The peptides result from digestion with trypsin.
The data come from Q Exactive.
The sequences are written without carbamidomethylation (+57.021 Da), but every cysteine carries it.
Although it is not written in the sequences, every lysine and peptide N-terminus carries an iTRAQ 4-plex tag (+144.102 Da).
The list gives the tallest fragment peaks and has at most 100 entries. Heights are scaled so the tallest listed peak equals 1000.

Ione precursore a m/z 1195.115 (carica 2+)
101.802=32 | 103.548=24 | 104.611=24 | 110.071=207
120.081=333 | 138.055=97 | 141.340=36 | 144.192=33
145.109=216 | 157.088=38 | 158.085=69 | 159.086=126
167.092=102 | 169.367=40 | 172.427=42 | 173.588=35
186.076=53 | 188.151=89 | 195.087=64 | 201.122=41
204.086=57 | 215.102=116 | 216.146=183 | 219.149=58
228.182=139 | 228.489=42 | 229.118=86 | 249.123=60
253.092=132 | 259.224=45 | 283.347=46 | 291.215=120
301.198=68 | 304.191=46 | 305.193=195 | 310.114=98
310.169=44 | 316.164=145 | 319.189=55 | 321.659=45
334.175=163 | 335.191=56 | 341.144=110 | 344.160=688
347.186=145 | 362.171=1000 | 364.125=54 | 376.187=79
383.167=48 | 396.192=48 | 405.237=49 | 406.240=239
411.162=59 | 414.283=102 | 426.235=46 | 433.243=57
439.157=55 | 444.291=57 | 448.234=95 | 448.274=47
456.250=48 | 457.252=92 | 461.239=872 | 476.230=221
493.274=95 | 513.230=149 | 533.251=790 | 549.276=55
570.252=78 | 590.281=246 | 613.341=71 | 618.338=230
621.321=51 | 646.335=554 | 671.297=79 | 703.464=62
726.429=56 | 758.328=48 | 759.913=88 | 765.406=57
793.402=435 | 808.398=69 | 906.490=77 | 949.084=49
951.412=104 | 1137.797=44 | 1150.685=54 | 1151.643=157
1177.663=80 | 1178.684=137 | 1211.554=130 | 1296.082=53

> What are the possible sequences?
1) AMEGIFIKPGADLSTGHDEL, 0.99

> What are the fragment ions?
y4 513.230 | y5 +G 570.252 | y6 +T 671.297 | y7 +S 758.328 | y12 1211.554 | b1 +A 216.146 | b2 +M 347.186 | b3 +E 476.230 | b4 +G 533.251 | b5 +I 646.335 | b6 +F 793.402 | b7 +I 906.490 | b8 +K 1178.684 | b12++ 759.913 | a1 188.151 | a2 319.189 | a3 448.234 | a5 618.338 | a6 765.406 | a8 1150.685 | int GHD 310.114 | int PGAD 341.144 | int STGH 383.167 | int TGHD 411.162 | int GHDE 439.157 | imm(H) 110.071 | imm(F) 120.081 | cleaved tag 145.109